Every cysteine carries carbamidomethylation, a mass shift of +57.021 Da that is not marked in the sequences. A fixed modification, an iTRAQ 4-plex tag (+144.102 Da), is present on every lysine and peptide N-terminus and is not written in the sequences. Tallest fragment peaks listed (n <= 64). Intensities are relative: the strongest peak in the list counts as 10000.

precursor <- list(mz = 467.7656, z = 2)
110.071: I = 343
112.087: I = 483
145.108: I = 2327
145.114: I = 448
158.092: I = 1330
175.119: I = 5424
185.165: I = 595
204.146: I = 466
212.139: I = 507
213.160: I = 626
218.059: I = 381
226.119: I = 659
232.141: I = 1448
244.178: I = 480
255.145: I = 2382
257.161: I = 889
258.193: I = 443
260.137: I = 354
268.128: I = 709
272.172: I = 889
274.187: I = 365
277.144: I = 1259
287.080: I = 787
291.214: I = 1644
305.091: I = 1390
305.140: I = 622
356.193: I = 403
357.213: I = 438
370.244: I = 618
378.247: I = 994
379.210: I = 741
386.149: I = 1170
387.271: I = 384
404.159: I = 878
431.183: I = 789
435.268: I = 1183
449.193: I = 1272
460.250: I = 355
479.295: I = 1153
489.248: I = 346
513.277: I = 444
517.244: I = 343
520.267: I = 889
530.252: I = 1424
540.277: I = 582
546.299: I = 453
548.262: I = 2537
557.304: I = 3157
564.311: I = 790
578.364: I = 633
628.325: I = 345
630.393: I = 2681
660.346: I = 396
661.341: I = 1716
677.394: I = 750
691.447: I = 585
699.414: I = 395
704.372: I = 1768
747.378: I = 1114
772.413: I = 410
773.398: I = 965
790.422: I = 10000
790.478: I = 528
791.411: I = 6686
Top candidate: CGSVLVR (0.99)
Modifications: only the fixed ones; Elemental formula: C36[13C]3H71N12[15N]O11S; Monoisotopic mass: 933.5188 Da; Intensity explained: 33%; Bond coverage: 5 of 6; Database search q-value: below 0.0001; Observed mass: 933.517 Da
Peak assignments:
y1 175.119
y6 630.393
b4 548.262
whole tag 145.108
b5 661.341
b4-H2O 530.252
y1-NH3 158.092
b3 449.193
a1 277.144
y2-NH3 257.161
a4 520.267
b3-H2O 431.183
b1 305.140
y3-NH3 370.244
imm. R-NH3 112.087
internal GSVL 357.213
y3 387.271
y2 274.187

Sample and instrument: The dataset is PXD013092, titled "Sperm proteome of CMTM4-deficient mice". This sample is of Mus musculus origin. Experimental condition: material: sperm; itraq mix: Cmtm4 knockout and wild type. Proteolysis was carried out with trypsin. The mass spectrometer was Q Exactive.